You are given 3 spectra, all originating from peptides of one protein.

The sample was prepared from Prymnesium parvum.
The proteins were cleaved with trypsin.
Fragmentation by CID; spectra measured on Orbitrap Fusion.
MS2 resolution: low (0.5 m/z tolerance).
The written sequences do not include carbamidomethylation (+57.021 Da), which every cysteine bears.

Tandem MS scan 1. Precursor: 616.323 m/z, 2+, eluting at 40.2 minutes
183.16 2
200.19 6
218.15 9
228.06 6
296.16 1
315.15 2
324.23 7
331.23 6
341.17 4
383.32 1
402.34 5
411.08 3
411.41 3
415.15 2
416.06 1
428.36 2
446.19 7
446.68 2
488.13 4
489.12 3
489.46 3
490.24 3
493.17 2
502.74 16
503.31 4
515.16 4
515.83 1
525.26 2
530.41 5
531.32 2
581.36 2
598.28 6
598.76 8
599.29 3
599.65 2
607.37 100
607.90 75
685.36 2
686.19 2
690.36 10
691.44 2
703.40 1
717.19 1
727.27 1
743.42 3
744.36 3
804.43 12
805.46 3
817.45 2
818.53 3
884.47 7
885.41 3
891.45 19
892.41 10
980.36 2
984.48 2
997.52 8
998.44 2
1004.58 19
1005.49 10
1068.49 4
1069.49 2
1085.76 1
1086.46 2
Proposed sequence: QVLSNCQALAK
Estimated confidence: 99%
Assignments: prec-H2O^2+ at 607.37; y(9) at 1004.58; y(8) at 891.45; y(9)^2+ at 502.74; y(7) at 804.43; y(9) 13C at 1005.49; y(8) 13C at 892.41; y(6) at 690.36; y(2) at 218.15; b(9)-NH3 at 997.52; y(8)^2+ at 446.19; b(3)-NH3 at 324.23; b(8)-NH3 at 884.47; b(2) at 228.06; y(3) at 331.23; y(4) at 402.34; y(5) at 530.41; b(3) at 341.17; b(10)-NH3 at 1068.49; y(7) 13C at 805.46; b(8)-NH3 13C at 885.41; y(6) 13C at 691.44; b(9)-NH3 13C at 998.44; b(6)-NH3 at 685.36; b(10)-NH3 13C at 1069.49; y(5) 13C at 531.32

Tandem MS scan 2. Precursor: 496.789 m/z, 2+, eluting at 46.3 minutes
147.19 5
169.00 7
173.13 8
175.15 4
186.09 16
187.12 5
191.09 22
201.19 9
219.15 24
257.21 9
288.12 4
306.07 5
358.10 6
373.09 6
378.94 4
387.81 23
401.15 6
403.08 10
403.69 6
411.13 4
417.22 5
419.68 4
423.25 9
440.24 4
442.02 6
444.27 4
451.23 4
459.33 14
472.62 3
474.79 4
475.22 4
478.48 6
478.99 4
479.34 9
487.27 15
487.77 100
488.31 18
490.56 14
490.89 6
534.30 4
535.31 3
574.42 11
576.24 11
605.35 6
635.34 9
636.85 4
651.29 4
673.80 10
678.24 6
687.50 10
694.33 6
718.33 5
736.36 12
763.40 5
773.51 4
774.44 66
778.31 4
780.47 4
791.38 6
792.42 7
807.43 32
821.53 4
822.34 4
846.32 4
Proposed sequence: FASIDALKK
Estimated confidence: 99%
Assignments: prec-H2O^2+ at 487.77; y(7) at 774.44; b(2) at 219.15; y(7)^2+ at 387.81; a(2) at 191.09; y(4) at 459.33; y(5) at 574.42; y(6) at 687.50; b(2)-H2O at 201.19; y(2)-H2O at 257.21; y(8)^2+ at 423.25; b(4)-H2O at 401.15; b(6) at 605.35; y(1) at 147.19; b(3) at 306.07; b(7) at 718.33; b(5) at 534.30; b(3)-H2O at 288.12

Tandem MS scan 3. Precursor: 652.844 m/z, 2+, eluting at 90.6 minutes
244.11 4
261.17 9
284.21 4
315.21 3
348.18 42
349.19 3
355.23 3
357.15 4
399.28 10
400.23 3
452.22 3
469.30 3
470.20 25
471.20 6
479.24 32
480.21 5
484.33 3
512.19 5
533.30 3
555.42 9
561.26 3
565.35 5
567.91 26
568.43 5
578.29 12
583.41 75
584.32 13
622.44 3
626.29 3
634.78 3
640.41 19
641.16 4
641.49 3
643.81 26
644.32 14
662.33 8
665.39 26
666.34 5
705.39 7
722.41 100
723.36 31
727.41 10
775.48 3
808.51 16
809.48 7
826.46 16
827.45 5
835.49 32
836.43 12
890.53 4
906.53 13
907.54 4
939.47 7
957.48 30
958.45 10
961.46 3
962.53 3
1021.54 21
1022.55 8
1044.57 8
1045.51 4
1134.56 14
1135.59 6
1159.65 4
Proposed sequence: AVLDALGSVMSNK
Estimated confidence: 99%
Assignments: y(7) at 722.41; b(6) at 583.41; y(3) at 348.18; y(4) at 479.24; y(8) at 835.49; y(7) 13C at 723.36; b(10) at 957.48; y(6) at 665.39; y(11)^2+ at 567.91; prec-H2O^2+ at 643.81; b(5) at 470.20; y(10) at 1021.54; b(7) at 640.41; b(9) at 826.46; b(9)-H2O at 808.51; y(11) at 1134.56; b(6) 13C at 584.32; y(9) at 906.53; y(5) at 578.29; y(8) 13C at 836.43; b(4) at 399.28; b(8) at 727.41; b(10) 13C at 958.45; a(6) at 555.42; y(2) at 261.17; y(10) 13C at 1022.55; b(11) at 1044.57; b(9)-H2O 13C at 809.48; y(7)-NH3 at 705.39; b(10)-H2O at 939.47; b(5) 13C at 471.20; y(11) 13C at 1135.59; b(9) 13C at 827.45; y(4) 13C at 480.21; y(6) 13C at 666.34; b(6)-H2O at 565.35; b(11) 13C at 1045.51; b(3) at 284.21; y(9) 13C at 907.54; y(2)-NH3 at 244.11; y(5)-NH3 at 561.26; b(7)-H2O at 622.44; b(5)-H2O at 452.22; b(4) 13C at 400.23

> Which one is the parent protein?
Serine hydroxymethyltransferase (AB1Y20_017475, A0AB34JP43).

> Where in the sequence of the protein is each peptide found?
AVLDALGSVMSNK (76-88), QVLSNCQALAK (345-355), FASIDALKK (471-479).

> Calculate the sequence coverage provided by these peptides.
They account for 33 of the protein's 501 residues (7%).